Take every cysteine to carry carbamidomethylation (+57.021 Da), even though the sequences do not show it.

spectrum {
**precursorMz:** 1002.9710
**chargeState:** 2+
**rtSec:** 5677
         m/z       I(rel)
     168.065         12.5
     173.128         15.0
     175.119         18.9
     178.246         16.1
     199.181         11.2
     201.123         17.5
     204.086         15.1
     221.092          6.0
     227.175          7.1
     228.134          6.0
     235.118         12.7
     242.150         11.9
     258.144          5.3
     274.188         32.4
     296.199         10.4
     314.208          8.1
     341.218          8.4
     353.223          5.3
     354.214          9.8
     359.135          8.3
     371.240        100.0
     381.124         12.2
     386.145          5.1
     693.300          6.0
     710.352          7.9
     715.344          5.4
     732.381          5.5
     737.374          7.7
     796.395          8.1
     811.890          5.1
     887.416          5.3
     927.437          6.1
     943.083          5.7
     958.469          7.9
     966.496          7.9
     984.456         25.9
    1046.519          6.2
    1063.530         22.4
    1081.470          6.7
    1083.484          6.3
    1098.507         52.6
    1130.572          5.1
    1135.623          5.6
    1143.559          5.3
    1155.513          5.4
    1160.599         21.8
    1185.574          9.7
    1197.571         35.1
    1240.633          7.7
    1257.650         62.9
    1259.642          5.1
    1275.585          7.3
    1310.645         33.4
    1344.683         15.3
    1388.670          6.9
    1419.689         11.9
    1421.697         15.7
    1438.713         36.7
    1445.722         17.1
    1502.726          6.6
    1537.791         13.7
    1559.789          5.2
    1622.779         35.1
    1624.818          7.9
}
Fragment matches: y1 175.119; y2 274.188; y3 371.240; y6 796.395; y7 927.437; y8 984.456; y9 1098.507; y10 1197.571; y11 1310.645; y12 1438.713; y13 1537.791; y14 1624.818; b2 221.092; b3 381.124; y3-NH3 354.214; y9-NH3 1081.470; y12-NH3 1421.697; int VQ 228.134; int QL 242.150; int VQL 341.218
Peptide: YGCSVQLVNGMFYDPVR, near certain
Calculated mass: 2003.9234 Da
Backbone bonds with an ion: 13 of 16
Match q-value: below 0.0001
Precursor neutral mass: 2003.927 Da
Order not shown by the fragments: Y1-G2, F12-D14

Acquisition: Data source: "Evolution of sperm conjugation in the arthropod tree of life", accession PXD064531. Sample conditions: organism: Cuerna striata; material: spermatostyles (pooled from several males); extract: SDS-PAGE gel slice, in-gel tryptic digest; fraction: gel slice 4. Protein cleavage by trypsin. The instrument used was Orbitrap Fusion Lumos.